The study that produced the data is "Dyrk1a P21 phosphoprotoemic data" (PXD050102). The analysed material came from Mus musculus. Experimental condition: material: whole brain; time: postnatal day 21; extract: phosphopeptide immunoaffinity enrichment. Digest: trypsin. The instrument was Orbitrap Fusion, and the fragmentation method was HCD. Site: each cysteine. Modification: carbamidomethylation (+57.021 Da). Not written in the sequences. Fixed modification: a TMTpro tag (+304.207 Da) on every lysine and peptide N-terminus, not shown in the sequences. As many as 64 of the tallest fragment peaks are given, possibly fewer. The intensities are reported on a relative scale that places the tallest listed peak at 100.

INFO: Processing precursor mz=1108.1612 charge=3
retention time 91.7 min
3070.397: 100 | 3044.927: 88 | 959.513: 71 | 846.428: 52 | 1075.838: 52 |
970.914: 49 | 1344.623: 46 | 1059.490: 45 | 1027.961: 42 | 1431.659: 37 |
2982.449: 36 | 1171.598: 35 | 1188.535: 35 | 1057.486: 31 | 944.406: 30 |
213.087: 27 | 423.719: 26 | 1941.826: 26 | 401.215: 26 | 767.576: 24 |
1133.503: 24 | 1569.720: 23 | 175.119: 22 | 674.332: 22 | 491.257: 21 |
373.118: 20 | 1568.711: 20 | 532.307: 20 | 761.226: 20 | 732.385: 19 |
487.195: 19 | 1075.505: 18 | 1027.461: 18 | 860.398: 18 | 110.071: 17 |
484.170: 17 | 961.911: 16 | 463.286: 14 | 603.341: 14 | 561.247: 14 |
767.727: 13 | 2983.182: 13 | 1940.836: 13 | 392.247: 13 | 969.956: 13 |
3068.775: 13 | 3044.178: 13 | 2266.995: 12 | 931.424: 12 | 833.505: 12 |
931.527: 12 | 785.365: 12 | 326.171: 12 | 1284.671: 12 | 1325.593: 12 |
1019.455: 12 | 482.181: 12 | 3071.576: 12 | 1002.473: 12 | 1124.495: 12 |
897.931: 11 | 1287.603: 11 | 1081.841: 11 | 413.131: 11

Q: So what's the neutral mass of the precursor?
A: 3321.462 Da, i.e. (m/z − 1.00728) × 3.

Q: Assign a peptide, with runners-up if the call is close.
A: SAS(ph)AENIPDLPCDHSGVEGAAGELCPER
Conf.: 99%

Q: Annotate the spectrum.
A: y1 (175.119) | y3 (401.215) | y4 (561.247) | y5 (674.332) | y7 (860.398) | y8 (931.424) | y9 (1002.473) | y10 (1059.490) | y11 (1188.535) | y12 (1287.603) | y13 (1344.623) | y14 (1431.659) | y15 (1568.711) | y18 (1940.836) | y18^2 (970.914) | y19^2 (1027.461) | y21^2 (1133.503) | b1 (392.247) | b2 (463.286) | b6 (944.406) | b7 (1057.486) | y6-18 (785.365) | y18-18^2 (961.911) | y21-18^2 (1124.495) | b3-98 (532.307) | b4-98 (603.341) | b5-98 (732.385) | b6-98 (846.428) | b7-98 (959.513) | b9-98 (1171.598) | b10-98 (1284.671) | precursor-98^3 (1075.505) | int(PD) (213.087) | int(IPD) (326.171) | int(PCD) (373.118) | imm(H) (110.071) | y19^2 iso1 (1027.961) | precursor-98^3 iso1 (1075.838) | y15 iso1 (1569.720) | y18 iso1 (1941.826)

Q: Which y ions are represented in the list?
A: y1, y3, y4, y5, y7, y8, y9, y10, y11, y12, y13, y14, y15, y18, y19 and y21.

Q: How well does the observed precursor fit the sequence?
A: From the calculated m/z, 1108.1607, an error of +0.4 ppm follows.

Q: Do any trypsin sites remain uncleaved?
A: Zero missed sites.